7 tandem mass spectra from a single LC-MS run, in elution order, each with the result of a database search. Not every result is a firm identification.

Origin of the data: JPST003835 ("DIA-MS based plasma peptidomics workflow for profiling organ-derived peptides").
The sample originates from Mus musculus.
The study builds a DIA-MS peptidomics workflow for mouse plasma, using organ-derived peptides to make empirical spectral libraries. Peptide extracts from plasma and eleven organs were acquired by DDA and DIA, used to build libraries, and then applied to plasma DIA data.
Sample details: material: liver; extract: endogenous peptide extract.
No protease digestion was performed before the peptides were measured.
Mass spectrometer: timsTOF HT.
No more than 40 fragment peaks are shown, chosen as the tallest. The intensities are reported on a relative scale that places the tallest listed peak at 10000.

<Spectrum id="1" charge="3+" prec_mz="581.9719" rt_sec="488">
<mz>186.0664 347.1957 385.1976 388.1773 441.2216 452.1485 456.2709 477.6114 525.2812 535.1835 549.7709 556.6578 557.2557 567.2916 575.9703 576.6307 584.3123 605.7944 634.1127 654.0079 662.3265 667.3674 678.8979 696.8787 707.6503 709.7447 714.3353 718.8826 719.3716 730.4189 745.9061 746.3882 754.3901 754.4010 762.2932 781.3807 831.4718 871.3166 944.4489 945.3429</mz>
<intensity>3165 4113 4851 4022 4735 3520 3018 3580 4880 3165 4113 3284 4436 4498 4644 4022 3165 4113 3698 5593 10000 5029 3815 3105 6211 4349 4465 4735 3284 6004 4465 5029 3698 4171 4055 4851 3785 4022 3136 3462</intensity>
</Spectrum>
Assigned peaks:
mz,ion
575.97,precursor-H2O^3
696.88,y13^2
730.42,y6
754.39,y14^2
831.47,y7
Call: HVDSGKSTTTGHLIYK, 90%
Mods: none
Elemental formula: C76H122N22O25
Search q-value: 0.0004
Precursor neutral mass: 1742.894 Da
Order not fixed by the main ion series: H1-V2, S4-T9, G11-K16

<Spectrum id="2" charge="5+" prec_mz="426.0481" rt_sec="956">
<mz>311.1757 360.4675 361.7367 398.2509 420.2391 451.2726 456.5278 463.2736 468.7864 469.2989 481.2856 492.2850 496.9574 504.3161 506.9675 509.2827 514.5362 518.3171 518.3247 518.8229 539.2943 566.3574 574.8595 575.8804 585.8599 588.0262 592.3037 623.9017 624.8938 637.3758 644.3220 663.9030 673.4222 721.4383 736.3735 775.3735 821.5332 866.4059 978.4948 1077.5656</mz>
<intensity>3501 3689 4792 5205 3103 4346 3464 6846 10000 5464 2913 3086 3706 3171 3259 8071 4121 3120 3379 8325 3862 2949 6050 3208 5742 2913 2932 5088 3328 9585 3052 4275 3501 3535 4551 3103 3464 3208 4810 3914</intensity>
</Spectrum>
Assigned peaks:
mz,ion
311.18,y6^2
463.27,y4
468.79,b9^2
539.29,y10^2
566.36,b11-NH3^2
574.86,b11^2
736.37,y7
978.49,y9
1077.57,y10
Call: LSVKAKTAHIVLEDGTKMKG, 90%
Mods: none
Elemental formula: C93H164N26O28S
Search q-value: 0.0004
From protein: Carbamoyl-phosphate synthase [ammonia], mitochondrial (Cps1, Q8C196)
Precursor neutral mass: 2125.204 Da
Order not fixed by the main ion series: L1-H9, L12-E13, G15-T16, K17-G20

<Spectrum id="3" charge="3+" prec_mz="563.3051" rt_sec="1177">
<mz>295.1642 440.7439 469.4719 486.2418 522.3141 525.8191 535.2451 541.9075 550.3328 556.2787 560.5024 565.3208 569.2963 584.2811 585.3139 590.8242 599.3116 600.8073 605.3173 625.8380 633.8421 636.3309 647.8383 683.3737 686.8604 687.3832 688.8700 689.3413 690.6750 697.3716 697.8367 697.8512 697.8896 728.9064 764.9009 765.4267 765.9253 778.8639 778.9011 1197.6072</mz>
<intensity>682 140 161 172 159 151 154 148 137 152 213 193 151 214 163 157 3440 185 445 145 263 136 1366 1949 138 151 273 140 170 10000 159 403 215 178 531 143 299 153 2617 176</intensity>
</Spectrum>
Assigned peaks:
mz,ion
295.16,y2
486.24,b4
599.31,b12^2
647.84,b13^2
683.37,y13^2
688.87,b14-NH3^2
697.37,b14^2
778.90,b15^2
1197.61,b12
Call: KGHYAERVGAGAPVYL, 90%
Mods: none
Elemental formula: C77H118N22O21
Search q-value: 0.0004
From protein: Histone H2AX (H2ax, P27661)
Precursor neutral mass: 1686.893 Da
Order not fixed by the main ion series: K1-H3, A5-A12

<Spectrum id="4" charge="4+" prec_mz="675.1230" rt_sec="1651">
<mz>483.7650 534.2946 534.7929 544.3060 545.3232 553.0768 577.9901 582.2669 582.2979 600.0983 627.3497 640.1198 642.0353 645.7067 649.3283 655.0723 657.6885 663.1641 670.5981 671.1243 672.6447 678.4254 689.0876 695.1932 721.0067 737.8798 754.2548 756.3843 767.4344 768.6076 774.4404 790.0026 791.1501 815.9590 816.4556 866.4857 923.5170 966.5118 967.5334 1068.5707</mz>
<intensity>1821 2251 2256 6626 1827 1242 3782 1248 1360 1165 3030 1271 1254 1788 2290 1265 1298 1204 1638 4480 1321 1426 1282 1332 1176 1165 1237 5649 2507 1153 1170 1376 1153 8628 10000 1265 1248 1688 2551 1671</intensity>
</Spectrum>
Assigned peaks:
mz,ion
483.77,b8^2
534.29,b9^2
534.79,b9^2+i
544.31,y15^3
577.99,y16^3
627.35,b5
756.38,b6
767.43,y14^2
815.96,y15^2
816.46,y15^2+i
866.49,y16^2
966.51,b8
Call: ERELVEPLTPSGEAPNQAHLRILK, 60%
Precursor neutral mass: 2696.463 Da

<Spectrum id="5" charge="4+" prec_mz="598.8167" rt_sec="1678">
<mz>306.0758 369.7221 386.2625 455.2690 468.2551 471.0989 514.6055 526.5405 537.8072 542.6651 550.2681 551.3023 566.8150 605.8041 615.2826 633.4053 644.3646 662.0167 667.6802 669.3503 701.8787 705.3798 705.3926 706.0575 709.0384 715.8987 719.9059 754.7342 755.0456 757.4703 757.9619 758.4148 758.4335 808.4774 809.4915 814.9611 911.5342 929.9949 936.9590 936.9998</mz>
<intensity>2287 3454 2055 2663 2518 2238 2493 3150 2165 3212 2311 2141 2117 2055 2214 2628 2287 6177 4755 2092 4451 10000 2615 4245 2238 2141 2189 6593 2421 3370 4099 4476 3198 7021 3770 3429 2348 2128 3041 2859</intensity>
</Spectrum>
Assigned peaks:
mz,ion
455.27,y8^2
468.26,y12^3
644.36,y11^2
667.68,y17^3
701.88,y12^2
705.38,y18^3
758.41,y13^2
808.48,y7
814.96,y14^2
937.00,y16^2
Call: MFLQDEIIDKSYTPSKIRHA, 90%
Mods: none
Elemental formula: C107H170N28O32S
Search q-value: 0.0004
From protein: Sorting nexin-3 (Snx3, O70492)
Precursor neutral mass: 2391.238 Da
Order not fixed by the main ion series: M1-F2, D5-E6, K10-Y12, P14-A20

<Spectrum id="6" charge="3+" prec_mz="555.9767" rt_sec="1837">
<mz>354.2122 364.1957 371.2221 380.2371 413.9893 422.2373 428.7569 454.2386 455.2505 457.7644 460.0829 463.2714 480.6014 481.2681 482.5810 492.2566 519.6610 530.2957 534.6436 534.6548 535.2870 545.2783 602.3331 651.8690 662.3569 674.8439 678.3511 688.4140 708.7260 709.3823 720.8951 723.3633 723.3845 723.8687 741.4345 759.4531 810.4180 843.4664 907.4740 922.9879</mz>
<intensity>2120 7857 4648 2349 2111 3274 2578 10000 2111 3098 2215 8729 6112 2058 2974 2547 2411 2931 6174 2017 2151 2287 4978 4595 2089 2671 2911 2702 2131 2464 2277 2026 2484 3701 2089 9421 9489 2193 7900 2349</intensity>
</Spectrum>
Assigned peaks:
mz,ion
354.21,internal KAPG
364.20,b3
371.22,b7-H2O^2
422.24,y8-CH4SO^2
428.76,b8^2
454.24,y8^2
463.27,b4
480.60,y13^3
534.64,precursor-CH4SO^3
535.29,y4
602.33,y11^2
651.87,y12^2
688.41,b6
741.43,b7-H2O
759.45,b7
810.42,y7
907.47,y8
Call: (ac)-ALHVPKAPGFAQM(ox)LK, 90%
Mods: acetylation on the N-terminus and oxidation on M13
Elemental formula: C77H124N20O19S
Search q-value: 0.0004
Precursor neutral mass: 1664.908 Da
Order not fixed by the main ion series: A1-L2, P5-K6, G9-A11, Q12-K15

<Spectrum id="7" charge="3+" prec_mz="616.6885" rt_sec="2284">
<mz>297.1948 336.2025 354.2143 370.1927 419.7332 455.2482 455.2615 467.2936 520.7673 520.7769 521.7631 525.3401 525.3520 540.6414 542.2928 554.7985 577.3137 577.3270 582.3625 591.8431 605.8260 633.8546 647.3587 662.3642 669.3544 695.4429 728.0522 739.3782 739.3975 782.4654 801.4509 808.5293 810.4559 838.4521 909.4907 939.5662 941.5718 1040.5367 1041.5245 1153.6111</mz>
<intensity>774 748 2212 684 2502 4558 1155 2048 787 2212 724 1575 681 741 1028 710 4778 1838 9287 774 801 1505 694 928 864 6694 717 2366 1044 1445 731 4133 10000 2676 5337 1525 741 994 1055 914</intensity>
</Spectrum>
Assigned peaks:
mz,ion
297.19,internal PKA
354.21,internal GPKA
370.19,b9^2
419.73,b10^2
455.25,b11^2
520.77,b12^2
525.34,y5
577.31,b13^2
582.36,y6
633.85,b14^2
662.36,b15^2
695.44,y7
739.38,b9
801.45,b18-H2O^2
808.53,y8
810.46,b18^2
838.45,b10
909.49,b11
939.57,y9
1040.54,b12
1153.61,b13
Call: ARPTGGAGAVAMLIGPKAPL, 90%
Mods: none
Elemental formula: C82H142N24O22S
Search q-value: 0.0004
From protein: Hydroxymethylglutaryl-CoA synthase, mitochondrial (Hmgcs2, P54869)
Precursor neutral mass: 1847.044 Da
Order not fixed by the main ion series: A1-A9, P16-A18, P19-L20